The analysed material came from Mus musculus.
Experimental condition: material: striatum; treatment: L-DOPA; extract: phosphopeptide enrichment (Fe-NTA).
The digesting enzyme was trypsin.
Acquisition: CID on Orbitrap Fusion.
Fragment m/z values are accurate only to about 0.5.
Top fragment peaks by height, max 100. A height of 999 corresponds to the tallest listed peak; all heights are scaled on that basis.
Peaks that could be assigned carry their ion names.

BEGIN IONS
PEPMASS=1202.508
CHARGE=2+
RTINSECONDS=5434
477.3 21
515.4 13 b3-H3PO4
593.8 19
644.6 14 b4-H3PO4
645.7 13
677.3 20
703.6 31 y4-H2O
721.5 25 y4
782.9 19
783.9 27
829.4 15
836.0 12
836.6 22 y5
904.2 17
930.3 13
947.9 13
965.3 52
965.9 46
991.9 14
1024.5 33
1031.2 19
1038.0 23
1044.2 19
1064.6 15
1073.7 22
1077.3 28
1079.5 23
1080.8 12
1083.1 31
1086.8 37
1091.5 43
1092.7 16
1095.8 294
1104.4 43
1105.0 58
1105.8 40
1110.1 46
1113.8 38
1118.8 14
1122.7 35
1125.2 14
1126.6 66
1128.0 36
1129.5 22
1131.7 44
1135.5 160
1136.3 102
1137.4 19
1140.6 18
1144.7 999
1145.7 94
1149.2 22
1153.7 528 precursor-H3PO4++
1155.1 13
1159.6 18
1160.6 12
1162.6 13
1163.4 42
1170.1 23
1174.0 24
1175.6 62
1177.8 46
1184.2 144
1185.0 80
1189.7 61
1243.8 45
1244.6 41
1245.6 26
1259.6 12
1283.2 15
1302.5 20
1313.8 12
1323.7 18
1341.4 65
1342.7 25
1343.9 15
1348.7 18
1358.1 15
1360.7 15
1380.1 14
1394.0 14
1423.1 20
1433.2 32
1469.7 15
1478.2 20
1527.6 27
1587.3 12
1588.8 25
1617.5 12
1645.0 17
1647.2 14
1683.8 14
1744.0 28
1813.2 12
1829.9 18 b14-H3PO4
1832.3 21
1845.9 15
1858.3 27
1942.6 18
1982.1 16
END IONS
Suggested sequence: [TMT6plex]-ES[Phospho]SESTNTT[Phospho]IEDEDTK[TMT6plex]
Certainty: 35%
Other contenders: [TMT6plex]-ESS[Phospho]ESTNTT[Phospho]IEDEDTK[TMT6plex] [30%]; [TMT6plex]-ESSES[Phospho]TNTT[Phospho]IEDEDTK[TMT6plex] [20%]
Too few site-determining ions to place the modification firmly.
Organism: Mus musculus